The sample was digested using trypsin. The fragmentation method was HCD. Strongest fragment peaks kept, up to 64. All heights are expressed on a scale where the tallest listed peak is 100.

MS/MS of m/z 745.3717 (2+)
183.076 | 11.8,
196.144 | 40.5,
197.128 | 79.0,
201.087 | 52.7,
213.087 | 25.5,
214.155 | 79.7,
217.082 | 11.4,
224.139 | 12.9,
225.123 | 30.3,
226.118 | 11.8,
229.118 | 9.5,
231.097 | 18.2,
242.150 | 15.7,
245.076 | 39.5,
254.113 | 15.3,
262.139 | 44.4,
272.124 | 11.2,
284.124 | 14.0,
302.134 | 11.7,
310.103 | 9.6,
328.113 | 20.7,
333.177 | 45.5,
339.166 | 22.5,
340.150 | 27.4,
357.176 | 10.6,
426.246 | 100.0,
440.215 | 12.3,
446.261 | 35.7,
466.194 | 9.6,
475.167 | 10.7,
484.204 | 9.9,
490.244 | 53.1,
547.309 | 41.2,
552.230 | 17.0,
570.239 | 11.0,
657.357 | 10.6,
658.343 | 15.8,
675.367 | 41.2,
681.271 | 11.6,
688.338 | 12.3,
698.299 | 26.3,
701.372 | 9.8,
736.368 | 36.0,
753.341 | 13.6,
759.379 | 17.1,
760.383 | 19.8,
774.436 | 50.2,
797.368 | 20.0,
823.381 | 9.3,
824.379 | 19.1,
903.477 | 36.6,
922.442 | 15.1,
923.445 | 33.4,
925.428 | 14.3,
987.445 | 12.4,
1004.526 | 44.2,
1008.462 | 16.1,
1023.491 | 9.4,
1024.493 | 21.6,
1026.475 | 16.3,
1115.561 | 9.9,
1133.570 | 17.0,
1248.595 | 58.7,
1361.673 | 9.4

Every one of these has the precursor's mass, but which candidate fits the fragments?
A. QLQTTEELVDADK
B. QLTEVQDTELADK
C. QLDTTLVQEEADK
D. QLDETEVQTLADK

D, which is QLDETEVQTLADK. Matching the b and y ions to the spectrum gives 5 for A, 6 for B, 7 for C and 13 for D.

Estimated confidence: near certain
Fragment ions: 214.16 [a2] | 1248.60 [y11] | 774.44 [y7] | 333.18 [y3] | 262.14 [y2] | 1004.53 [y9] | 675.37 [y6] | 547.31 [y5] | 245.08 [DE internal] | 903.48 [y8] | 736.37 [parent-H2O 2+] | 446.26 [y4] | 225.12 [b2-NH3] | 340.15 [b3-NH3] | 698.30 [b6-H2O] | 213.09 [ET-H2O internal] | 339.17 [b3-H2O] | 797.37 [b7-H2O] | 231.10 [ET internal] | 1133.57 [y10] | 1026.48 [b9-H2O] | 658.34 [y6-NH3] | 242.15 [b2] | 925.43 [b8-H2O] | 224.14 [b2-H2O] | 217.08 [DE-CO internal] | 570.24 [b5-NH3] | 475.17 [DETE internal] | 357.18 [b3] | 657.36 [y6-H2O] | 1115.56 [y10-H2O] | 229.12 [LD internal] | 1361.67 [y12]